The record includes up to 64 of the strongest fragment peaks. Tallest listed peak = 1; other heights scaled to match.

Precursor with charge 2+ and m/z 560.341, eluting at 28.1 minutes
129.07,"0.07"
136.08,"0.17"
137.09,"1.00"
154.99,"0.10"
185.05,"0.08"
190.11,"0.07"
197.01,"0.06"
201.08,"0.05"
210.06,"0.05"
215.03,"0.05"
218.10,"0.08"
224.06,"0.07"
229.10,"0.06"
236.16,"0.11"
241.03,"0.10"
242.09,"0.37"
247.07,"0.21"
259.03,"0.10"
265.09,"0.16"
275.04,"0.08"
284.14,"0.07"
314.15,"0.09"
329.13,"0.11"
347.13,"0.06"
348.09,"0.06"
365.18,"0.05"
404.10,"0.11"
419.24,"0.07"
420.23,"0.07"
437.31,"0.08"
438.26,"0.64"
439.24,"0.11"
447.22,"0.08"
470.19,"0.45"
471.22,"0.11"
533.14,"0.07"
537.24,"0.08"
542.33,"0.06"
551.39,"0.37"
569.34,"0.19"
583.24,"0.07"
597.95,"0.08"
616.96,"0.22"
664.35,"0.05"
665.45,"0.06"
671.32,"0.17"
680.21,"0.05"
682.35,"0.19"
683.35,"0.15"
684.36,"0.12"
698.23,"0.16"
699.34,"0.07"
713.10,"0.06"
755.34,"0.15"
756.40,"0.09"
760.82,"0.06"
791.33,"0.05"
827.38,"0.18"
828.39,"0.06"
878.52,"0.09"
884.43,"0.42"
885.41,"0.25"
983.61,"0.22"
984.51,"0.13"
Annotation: 154.99 [y1 +K[Label:13C(6)15N(2)]] | 242.09 [y2 +S] | 438.26 [y4 +PV] | 537.24 [y5 +V] | 684.36 [y6 +F] | 755.34 [y7 +A] | 884.43 [y8 +E] | 983.61 [y9 +V] | 236.16 [b2 +K[Label:13C(6)15N(2)]V] | 365.18 [b3 +E] | 583.24 [b5 +AF] | 682.35 [b6 +V] | 878.52 [b8 +PV] | 137.09 [y1-18] | 224.06 [y2-18] | 420.23 [y4-18] | 218.10 [b2-18] | 347.13 [b3-18] | 419.24 [b4-17] | 664.35 [b6-18] | 665.45 [b6-17] | 551.39 [parent-18^2] | 439.24 [y4 iso1] | 756.40 [y7 iso1] | 885.41 [y8 iso1] | 984.51 [y9 iso1]
Proposed peptide: K[Label:13C(6)15N(2)]VEAFVPVSK[Label:13C(6)15N(2)]
Match confidence: almost certain, 99%
Not ruled out: none found
PTMs: a heavy SILAC label on K1 and a heavy SILAC label on K10
Molecular formula: C40[13C]12H86N8[15N]4O14
Calculated mass: 1118.6670 Da
Intensity explained: 55%
Backbone bonds with an ion: 8 of 9
Organism: Saccharomyces cerevisiae
Observed mass: 1118.667 Da
Residues the ladder does not order: P7-V8

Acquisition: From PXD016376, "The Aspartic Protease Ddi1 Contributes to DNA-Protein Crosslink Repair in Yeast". Material from Saccharomyces cerevisiae was analysed. The study asks whether the conserved aspartic protease Ddi1 helps repair DNA-protein crosslinks in budding yeast. Chromatin from yeast lacking WSS1 and DDI1, complemented with either wild-type DDI1 or the protease-dead ddi1-D220A and treated with hydroxyurea, was compared by SILAC proteomics. The sample: material: chromatin fraction. The enzyme used for digestion was trypsin. Fragmentation: HCD; instrument: Orbitrap Fusion. Expect fragment mass errors of up to 0.5 m/z.